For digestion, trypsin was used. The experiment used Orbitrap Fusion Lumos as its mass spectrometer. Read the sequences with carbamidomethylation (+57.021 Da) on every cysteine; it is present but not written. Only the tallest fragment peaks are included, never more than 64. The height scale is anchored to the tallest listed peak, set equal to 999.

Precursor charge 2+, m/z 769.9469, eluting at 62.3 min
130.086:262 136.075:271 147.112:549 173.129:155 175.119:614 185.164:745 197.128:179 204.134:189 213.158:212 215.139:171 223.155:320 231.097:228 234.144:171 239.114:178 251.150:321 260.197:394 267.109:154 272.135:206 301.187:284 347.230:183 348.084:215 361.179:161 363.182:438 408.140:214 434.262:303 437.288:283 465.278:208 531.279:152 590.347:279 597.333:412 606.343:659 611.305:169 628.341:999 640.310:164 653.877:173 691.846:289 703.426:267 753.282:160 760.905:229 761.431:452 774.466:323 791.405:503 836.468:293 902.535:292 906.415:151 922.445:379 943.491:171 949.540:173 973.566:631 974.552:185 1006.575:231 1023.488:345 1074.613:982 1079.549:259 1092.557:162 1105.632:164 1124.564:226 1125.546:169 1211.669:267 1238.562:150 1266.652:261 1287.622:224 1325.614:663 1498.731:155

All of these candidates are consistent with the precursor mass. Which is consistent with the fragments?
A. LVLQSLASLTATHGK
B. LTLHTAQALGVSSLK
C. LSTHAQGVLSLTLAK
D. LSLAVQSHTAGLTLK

The peptide is LTLHTAQALGVSSLK (B). Match counts for b and y ions: 3 for A, 18 for B, 1 for C and 4 for D.

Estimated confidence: firm, 99%
Peaks accounted for: 1074.61 = y11; 606.34 = y12++; 973.57 = y10; 147.11 = y1; 761.43 = precursor-NH3++; 597.33 = y12-H2O++; 260.20 = y2; 774.47 = y8; 251.15 = int LH; 223.16 = int LH-CO; 434.26 = y4; 836.47 = b8; 902.54 = y9; 437.29 = a4; 590.35 = y6; 703.43 = y7; 1211.67 = y12; 130.09 = y1-NH3; 1006.58 = b10; 465.28 = b4; 347.23 = y3; 197.13 = b2-H2O; 239.11 = int HT; 653.88 = y13-H2O++; 949.54 = b9; 215.14 = b2; 1105.63 = b11